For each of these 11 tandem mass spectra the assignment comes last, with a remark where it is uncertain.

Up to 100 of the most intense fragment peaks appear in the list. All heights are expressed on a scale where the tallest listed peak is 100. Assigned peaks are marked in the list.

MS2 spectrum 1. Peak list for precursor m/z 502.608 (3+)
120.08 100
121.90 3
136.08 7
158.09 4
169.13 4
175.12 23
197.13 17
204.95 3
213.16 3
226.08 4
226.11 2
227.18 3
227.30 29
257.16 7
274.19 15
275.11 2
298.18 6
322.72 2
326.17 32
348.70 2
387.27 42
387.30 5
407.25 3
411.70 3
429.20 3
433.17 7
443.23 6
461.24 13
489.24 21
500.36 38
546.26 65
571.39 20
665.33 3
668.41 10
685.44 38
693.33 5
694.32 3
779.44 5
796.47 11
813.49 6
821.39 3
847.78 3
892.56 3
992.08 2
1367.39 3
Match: unassigned

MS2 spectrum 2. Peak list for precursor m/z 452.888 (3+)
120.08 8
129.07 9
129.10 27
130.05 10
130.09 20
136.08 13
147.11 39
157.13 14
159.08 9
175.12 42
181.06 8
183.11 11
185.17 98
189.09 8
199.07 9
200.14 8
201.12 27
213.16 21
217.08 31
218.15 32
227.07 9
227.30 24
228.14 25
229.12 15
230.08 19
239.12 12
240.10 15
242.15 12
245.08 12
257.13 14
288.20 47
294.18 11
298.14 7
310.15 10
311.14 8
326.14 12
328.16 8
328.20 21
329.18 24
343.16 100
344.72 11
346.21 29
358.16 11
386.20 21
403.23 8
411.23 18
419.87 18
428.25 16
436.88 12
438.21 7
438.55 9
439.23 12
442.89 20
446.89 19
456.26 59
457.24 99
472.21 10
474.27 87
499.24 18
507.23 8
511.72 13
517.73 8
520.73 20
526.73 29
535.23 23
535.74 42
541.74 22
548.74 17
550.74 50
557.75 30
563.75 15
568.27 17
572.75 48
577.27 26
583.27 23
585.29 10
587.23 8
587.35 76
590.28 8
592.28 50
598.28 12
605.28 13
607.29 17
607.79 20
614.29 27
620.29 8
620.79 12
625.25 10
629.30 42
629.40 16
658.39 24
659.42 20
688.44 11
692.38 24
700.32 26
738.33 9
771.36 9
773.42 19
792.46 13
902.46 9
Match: unidentified

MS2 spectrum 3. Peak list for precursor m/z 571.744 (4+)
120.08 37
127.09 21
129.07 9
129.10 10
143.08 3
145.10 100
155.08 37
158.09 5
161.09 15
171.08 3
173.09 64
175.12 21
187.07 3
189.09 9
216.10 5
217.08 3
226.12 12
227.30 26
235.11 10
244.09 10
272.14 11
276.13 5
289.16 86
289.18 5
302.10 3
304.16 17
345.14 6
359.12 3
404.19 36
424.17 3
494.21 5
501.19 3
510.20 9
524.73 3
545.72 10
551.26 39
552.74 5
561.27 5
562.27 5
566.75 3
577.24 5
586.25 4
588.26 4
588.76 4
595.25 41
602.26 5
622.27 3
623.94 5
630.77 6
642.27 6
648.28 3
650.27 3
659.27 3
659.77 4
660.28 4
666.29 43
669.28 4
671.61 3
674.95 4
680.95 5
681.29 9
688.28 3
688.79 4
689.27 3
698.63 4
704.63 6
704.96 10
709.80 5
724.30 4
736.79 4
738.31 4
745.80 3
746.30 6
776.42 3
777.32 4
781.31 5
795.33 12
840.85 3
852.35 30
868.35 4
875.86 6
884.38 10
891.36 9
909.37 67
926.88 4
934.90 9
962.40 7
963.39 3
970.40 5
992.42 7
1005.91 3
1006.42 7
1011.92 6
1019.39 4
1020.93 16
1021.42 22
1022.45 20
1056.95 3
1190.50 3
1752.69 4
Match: no confident match

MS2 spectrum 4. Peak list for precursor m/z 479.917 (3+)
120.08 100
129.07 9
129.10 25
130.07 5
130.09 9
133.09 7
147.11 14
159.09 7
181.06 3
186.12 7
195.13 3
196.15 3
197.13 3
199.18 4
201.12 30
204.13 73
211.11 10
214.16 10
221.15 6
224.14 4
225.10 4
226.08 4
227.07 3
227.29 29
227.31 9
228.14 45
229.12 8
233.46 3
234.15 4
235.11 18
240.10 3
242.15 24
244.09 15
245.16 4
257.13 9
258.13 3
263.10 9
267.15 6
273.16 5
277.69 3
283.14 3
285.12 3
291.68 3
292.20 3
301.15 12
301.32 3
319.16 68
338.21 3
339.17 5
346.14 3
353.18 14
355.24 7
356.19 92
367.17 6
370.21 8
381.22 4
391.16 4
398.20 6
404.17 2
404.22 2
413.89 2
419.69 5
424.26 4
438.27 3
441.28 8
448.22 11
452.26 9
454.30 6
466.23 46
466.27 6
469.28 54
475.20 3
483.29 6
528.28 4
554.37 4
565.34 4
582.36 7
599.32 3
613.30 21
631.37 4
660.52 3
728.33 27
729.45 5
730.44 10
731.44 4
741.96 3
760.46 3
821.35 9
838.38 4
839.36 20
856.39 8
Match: no reliable match

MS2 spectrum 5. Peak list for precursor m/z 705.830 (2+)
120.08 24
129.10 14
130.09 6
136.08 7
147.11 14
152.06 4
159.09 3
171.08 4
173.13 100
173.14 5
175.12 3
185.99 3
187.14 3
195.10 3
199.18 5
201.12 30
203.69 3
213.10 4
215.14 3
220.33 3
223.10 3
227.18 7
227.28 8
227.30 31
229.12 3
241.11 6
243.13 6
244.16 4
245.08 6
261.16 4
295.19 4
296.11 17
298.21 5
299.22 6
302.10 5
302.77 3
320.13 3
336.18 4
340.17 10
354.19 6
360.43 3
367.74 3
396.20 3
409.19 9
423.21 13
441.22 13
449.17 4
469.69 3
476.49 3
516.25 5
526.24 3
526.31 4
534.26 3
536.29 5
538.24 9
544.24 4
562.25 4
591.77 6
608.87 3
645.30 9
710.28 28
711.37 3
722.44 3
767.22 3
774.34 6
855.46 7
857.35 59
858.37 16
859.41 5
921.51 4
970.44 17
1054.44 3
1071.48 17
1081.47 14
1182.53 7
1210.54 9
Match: not identified

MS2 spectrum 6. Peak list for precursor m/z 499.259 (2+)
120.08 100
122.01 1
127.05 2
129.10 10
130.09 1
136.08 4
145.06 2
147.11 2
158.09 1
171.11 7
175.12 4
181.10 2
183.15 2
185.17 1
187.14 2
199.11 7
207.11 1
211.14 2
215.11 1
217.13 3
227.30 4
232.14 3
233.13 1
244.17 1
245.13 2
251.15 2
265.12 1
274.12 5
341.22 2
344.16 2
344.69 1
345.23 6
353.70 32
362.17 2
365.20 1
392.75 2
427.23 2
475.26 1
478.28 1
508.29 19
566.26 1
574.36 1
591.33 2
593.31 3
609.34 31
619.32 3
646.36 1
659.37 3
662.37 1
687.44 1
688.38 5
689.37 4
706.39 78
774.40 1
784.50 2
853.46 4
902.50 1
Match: no confident match

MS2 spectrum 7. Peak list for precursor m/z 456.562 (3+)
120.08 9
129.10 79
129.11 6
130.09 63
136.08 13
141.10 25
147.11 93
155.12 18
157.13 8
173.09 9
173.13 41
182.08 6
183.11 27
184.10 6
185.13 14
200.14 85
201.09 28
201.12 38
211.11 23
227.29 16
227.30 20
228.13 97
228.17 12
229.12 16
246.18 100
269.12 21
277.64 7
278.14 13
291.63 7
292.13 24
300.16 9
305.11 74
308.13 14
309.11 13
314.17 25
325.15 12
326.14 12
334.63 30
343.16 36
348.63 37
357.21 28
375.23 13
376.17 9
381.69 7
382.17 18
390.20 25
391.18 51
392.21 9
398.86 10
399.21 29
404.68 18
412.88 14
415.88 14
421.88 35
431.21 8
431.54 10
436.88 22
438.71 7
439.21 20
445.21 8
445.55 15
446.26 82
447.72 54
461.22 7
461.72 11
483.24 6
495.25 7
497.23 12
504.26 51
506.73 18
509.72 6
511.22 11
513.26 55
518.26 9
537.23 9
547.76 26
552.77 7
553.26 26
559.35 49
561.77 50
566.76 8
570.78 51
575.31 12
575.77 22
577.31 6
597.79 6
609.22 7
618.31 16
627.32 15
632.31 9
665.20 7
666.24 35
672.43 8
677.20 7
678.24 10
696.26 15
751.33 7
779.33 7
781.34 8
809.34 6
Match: unidentified

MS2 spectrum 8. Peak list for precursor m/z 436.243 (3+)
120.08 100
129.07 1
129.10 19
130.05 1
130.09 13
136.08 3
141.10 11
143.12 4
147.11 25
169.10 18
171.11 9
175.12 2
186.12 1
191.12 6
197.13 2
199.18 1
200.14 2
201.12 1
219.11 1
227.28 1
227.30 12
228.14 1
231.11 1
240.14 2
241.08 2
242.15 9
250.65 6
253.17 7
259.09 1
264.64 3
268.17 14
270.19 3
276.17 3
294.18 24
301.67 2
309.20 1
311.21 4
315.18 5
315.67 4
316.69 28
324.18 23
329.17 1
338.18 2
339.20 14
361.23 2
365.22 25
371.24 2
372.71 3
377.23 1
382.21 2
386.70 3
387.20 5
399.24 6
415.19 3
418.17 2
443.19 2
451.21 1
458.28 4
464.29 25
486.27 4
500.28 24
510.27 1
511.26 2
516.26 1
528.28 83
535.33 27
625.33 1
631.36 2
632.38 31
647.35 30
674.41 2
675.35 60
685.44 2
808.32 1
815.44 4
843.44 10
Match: unidentified

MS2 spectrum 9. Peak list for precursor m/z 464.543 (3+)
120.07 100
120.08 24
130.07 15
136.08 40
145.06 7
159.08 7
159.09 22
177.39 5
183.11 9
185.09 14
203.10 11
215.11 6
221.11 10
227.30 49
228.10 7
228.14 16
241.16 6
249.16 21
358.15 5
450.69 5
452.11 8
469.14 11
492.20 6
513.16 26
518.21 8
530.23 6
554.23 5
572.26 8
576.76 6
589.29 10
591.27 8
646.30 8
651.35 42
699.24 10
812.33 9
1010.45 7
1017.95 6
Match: no confident match

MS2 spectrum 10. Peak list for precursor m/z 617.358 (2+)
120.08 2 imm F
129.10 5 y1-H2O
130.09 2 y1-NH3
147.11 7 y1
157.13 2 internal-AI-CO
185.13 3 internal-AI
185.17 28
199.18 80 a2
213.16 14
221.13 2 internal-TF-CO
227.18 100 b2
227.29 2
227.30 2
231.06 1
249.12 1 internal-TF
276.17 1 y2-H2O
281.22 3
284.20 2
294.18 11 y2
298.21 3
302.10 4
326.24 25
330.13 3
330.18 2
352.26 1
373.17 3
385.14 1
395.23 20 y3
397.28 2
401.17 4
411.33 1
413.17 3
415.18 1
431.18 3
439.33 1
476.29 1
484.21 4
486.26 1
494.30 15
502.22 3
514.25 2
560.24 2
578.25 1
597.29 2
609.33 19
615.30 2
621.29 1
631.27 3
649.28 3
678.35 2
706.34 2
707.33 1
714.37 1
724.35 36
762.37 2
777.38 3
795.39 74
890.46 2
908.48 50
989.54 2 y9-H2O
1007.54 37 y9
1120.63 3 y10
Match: LLLEGAIETFK (fair)

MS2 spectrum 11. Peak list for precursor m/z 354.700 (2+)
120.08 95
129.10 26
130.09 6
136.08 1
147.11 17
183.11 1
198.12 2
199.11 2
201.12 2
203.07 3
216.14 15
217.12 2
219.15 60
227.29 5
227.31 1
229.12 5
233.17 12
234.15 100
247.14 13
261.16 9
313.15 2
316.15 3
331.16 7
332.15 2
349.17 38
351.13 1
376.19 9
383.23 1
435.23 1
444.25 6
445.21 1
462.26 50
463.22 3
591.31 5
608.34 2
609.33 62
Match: no peptide assigned

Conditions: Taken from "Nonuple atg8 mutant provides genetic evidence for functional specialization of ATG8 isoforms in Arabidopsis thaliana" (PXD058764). Biological source: Arabidopsis thaliana. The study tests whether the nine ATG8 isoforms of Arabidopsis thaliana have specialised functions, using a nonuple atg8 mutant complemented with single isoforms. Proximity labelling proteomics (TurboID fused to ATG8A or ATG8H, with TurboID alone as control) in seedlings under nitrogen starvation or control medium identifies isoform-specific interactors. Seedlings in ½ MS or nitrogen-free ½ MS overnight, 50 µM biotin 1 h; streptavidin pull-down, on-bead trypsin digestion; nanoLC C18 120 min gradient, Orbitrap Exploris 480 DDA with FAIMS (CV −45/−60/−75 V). Recorded for this sample: strain: Col-0; material: seedlings, 7-day-old; extract: streptavidin pull-down of biotinylated proteins, on-bead trypsin digest. Enzymatic digestion was performed using trypsin. Spectra were recorded on Orbitrap Exploris 480 using HCD fragmentation.